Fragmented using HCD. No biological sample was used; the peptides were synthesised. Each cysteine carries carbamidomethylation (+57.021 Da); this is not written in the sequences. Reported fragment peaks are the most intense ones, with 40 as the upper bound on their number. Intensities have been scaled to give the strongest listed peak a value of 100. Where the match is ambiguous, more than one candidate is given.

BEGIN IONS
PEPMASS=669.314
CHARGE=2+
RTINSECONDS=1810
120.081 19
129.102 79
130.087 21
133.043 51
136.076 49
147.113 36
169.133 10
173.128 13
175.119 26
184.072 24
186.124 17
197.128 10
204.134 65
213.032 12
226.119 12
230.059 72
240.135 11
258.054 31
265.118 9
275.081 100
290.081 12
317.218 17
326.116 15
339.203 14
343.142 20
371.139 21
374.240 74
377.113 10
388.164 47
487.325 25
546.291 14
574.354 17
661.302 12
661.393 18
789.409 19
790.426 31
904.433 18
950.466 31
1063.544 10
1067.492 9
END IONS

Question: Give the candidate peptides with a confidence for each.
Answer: {"CNLCESSIGLGK": 0.99}

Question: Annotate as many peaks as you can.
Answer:
147.113 y1
204.134 y2
317.218 y3
374.240 y4
487.325 y5
574.354 y6
661.393 y7
790.426 y8
950.466 y9
1063.544 y10
275.081 b2
388.164 b3
129.102 y1-H2O
130.087 y1-NH3
186.124 y2-H2O
258.054 b2-NH3
371.139 b3-NH3
133.043 a1
290.081 int CE
377.113 int CES

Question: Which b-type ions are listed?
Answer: b2 and b3.

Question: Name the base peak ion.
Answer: m/z: 275.081 | Ion: b2 | Description: the first 2 residues (CN), charge 1+

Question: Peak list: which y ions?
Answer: y1, y2, y3, y4, y5, y6, y7, y8, y9 and y10.

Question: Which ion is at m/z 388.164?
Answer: The annotation at m/z 388.164 is b3, which stands for the first 3 residues (CNL), charge 1+.